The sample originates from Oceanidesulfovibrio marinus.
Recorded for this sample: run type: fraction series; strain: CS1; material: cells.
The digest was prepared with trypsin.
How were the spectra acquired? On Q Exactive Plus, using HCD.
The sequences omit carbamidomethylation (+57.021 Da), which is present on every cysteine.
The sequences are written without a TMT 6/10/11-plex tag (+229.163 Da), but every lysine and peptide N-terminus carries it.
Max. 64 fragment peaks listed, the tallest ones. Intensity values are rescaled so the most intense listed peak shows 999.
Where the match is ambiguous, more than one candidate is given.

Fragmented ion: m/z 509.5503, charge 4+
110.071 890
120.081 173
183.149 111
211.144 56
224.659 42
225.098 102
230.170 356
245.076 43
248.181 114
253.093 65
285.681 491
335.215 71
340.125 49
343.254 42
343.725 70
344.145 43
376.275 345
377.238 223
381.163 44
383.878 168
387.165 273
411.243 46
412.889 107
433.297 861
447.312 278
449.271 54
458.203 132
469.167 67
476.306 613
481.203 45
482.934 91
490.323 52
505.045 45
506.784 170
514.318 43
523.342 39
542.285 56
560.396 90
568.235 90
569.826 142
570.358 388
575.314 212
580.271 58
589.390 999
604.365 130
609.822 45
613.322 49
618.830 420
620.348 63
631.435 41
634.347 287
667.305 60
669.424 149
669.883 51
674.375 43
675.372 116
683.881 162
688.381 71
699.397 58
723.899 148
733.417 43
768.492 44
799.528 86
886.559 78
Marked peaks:
- y(1) +K, 376.275
- y(2) +G, 433.297
- y(3) +H, 570.358
- y(3)²⁺, 285.681
- y(4) +V, 669.424
- y(4)²⁺, 335.215
- y(5) +V, 768.492
- y(6)²⁺ +E, 449.271
- y(7)²⁺ +D, 506.784
- y(8)²⁺ +H, 575.314
- y(8)³⁺, 383.878
- y(9)²⁺ +S, 618.830
- y(9)³⁺, 412.889
- y(10)²⁺ +L, 675.372
- y(11)²⁺ +P, 723.899
- y(11)³⁺, 482.934
- b(1) +F, 377.238
- b(2) +V, 476.306
- b(3) +L, 589.390
- b(5) +PL, 799.528
- b(6) +S, 886.559
- b(8)²⁺ +HD, 569.826
- b(9)²⁺ +E, 634.347
- b(10)²⁺ +V, 683.881
- b(11)²⁺ +V, 733.417
- y(9)-H2O²⁺, 609.822
- precursor-H2O⁴⁺, 505.045
- int LP-CO, 183.149
- int LP, 211.144
- int SH, 225.098
- int DE, 245.076
- int HD, 253.093
- int SHD, 340.125
- int DEV, 344.145
- int SHDE, 469.167
- int HDEV, 481.203
- imm. H, 110.071
- imm. F, 120.081
- cleaved tag, 230.170
Ranking:
- FVLPLSHDEVVHGK | 0.99
Calculated monoisotopic mass: 2034.1668 Da | Precursor error: +2.6 ppm | Intensity explained: 81% | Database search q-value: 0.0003 | Source protein: 1,4-alpha-glucan branching enzyme GlgB (glgB, A0A6P1ZLC7) | Position in protein: 427-440 | Protein's organism: Oceanidesulfovibrio marinus | Observed mass: 2034.172 Da | Cleavage: one end was not made by the enzyme | Order taken from the database: none